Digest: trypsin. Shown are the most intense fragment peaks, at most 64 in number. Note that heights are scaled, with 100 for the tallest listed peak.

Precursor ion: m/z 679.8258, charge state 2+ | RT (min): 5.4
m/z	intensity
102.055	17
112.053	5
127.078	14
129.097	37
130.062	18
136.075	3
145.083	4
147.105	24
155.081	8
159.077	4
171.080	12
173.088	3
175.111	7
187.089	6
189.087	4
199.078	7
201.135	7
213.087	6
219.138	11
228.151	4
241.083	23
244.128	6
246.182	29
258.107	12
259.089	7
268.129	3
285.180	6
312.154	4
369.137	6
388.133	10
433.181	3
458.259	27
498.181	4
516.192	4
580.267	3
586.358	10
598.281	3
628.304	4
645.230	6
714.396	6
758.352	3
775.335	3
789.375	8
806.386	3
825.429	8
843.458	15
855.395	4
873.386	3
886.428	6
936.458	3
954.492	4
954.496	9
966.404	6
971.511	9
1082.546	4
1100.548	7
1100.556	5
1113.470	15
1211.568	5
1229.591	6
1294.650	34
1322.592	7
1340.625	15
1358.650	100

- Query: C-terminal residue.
  Lysine [K].

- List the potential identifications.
    (+42.01)-SEEQEQKPDVK (almost certain)

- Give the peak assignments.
  102.055 = a1; 241.083 = b2-H2O; 246.182 = y2; 259.089 = b2; 312.154 = int(PDV); 388.133 = b3; 458.259 = y4; 498.181 = b4-H2O; 516.192 = b4; 586.358 = y5; 645.230 = b5; 843.458 = y7; 954.492 = y8-NH3; 971.511 = y8; 1082.546 = y9-H2O; 1100.556 = y9; 1113.470 = b9; 1211.568 = y10-H2O; 1229.591 = y10

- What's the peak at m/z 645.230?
  m/z 645.230 represents b5, namely the first 5 residues (SEEQE), charge 1+.

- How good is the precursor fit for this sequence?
  The error is +0.7 ppm, given a calculated m/z of 679.8253.